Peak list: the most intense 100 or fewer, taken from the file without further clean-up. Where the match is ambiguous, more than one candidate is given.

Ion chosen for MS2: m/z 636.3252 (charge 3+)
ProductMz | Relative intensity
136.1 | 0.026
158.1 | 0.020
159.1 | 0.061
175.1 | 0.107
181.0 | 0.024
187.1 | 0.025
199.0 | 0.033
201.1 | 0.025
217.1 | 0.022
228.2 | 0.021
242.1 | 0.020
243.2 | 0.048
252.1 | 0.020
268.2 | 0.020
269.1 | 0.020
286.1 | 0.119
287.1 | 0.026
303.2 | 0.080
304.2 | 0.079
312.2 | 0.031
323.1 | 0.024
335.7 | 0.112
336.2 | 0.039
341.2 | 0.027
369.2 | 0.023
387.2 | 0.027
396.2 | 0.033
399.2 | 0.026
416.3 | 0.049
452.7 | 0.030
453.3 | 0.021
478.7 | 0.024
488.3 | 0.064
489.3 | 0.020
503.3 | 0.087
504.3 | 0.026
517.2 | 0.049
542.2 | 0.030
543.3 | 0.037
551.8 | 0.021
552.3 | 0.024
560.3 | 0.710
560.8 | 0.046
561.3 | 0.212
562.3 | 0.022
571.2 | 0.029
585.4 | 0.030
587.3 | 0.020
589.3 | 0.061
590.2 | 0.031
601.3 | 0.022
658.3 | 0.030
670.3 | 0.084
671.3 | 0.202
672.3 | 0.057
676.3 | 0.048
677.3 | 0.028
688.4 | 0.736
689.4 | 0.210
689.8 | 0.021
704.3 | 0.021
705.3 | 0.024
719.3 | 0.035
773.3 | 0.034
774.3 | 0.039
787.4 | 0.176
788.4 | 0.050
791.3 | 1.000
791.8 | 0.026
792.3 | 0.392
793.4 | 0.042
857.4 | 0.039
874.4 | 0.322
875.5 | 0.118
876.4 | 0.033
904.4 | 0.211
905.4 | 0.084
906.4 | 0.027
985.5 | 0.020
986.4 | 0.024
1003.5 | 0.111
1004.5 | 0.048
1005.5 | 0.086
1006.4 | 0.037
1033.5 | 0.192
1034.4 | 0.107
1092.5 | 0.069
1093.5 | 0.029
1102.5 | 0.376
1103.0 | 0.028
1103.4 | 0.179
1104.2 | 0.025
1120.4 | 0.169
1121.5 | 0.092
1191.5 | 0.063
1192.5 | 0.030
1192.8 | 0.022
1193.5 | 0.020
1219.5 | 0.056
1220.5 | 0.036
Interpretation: RFPSTSDLESVQGSIQR
P(correct): 99%
PTMs: none
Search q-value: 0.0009
Organism: Trichodesmium erythraeum
Neutral mass: 1905.954 Da
Fragment annotation: y_1 (175.1) | y_2 (303.2) | y_3 (416.3) | y_4 (503.3) | y_5 (560.3) | y_6 (688.4) | y_7 (787.4) | y_8 (874.4) | y_9 (1003.5) | b_4 (488.3) | b_5 (589.3) | b_6 (676.3) | b_7 (791.3) | b_8 (904.4) | b_8^2 (452.7) | b_9 (1033.5) | b_9^2 (517.2) | b_10 (1120.4) | b_10^2 (560.8) | b_11 (1219.5) | y_3-17 (399.2) | y_5-18 (542.2) | y_5-17 (543.3) | y_6-18 (670.3) | y_6-17 (671.3) | b_5-18 (571.2) | b_6-18 (658.3) | b_7-18 (773.3) | b_7-17 (774.3) | b_10-18 (1102.5) | a_9 (1005.5) | b_2-18 or y_2-17 (286.1) | b_4 iso1 (489.3) | y_4 iso1 (504.3) | b_5 iso1 (590.2) | y_6-17 iso1 (672.3) | y_6 iso1 (689.4) | y_7 iso1 (788.4) | y_8 iso1 (875.5) | b_8 iso1 (905.4) | y_9 iso1 (1004.5) | b_9 iso1 (1034.4) | b_10 iso1 (1121.5) | b_11 iso1 (1220.5)

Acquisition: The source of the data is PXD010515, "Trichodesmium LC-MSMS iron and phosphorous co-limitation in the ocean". Sample origin: Trichodesmium erythraeum IMS101. Conditions of this sample: strain: IMS101. The digestion used trypsin. Instrument used: Orbitrap Fusion. Fragments were measured at unit resolution, so match them within 0.5 m/z.